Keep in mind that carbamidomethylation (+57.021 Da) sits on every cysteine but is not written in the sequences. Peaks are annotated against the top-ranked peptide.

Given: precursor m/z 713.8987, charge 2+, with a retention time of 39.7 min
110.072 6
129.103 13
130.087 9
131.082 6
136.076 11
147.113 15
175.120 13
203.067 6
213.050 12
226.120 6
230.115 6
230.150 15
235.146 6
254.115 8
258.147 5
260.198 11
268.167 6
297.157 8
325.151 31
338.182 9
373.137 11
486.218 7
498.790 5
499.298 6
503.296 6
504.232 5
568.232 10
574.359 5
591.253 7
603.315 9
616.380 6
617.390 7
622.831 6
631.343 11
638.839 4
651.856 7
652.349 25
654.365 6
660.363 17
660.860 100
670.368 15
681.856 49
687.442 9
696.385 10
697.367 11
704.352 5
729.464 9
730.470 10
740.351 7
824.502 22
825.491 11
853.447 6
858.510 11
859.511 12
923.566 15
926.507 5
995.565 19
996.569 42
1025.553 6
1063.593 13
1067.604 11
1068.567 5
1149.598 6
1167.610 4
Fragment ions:
147.11 → y(1) +K
260.20 → y(2) +I
825.49 → y(7)
230.15 → b(2) +KT
1167.61 → b(11)
129.10 → y(1)-H2O
130.09 → y(1)-NH3
1149.60 → b(11)-H2O
110.07 → H immonium
Peptide: KTAEATDLHTVIK
Probability correct: 90%
Runners-up: n/a
PTMs: none
Theoretical neutral mass: 1425.7827 Da
Error: +0.1 ppm
Share of listed intensity explained: 12%
Bond coverage: 4 of 12
Residues whose order the peaks leave open: K1-T2, A3-T6, D7-V11

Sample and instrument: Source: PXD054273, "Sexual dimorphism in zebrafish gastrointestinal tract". Sample: Danio rerio. Experimental condition: material: gastrointestinal tract. The proteins were cleaved with trypsin. Tandem mass spectra were obtained on Q Exactive HF by means of HCD fragmentation.